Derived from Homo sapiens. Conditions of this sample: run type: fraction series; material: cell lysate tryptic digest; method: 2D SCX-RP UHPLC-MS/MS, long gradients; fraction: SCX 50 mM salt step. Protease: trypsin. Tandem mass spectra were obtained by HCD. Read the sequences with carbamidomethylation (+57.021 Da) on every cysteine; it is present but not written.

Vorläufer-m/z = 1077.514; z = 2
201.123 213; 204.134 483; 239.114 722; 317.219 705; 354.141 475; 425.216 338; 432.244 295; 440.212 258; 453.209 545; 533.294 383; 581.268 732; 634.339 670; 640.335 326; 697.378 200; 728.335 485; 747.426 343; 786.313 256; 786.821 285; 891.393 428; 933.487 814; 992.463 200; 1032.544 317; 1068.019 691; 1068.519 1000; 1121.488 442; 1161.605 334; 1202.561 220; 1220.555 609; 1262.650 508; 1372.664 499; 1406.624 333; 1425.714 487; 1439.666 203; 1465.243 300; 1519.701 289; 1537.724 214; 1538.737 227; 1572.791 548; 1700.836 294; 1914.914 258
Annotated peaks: 204.134 [y2 +GK]; 317.219 [y3 +L]; 432.244 [y4 +D]; 533.294 [y5 +T]; 634.339 [y6 +T]; 747.426 [y7 +I]; 933.487 [y9 +GE]; 1032.544 [y10 +V]; 1161.605 [y11 +E]; 1262.650 [y12 +T]; 1425.714 [y13 +Y]; 1572.791 [y14 +F]; 1700.836 [y15 +Q]; 1914.914 [y17 +DV]; 239.114 [b2 +HT]; 354.141 [b3 +D]; 453.209 [b4 +V]; 581.268 [b5 +Q]; 728.335 [b6 +F]; 891.393 [b7 +Y]; 1121.488 [b9 +TE]; 1220.555 [b10 +V]; 1406.624 [b12 +GE]; 1519.701 [b13 +I]; 1202.561 [b10-H2O]; 425.216 [a4]; 1068.019 [prec-H2O^2]; 1068.519 [prec-NH3^2]
Proposed peptide: HTDVQFYTEVGEITTDLGK at M+1, probability 90%
Chemical formula: C95H145N23O34 | Calculated monoisotopic mass: 2152.0324 Da | Matched intensity: 81% | Bond coverage: 15 of 18 | Source protein: FACT complex subunit SPT16 (SUPT16H, Q9Y5B9) | Residues: 735-753 | Taxon: Homo sapiens | Measured neutral mass: 2153.013 Da (M+1 peak)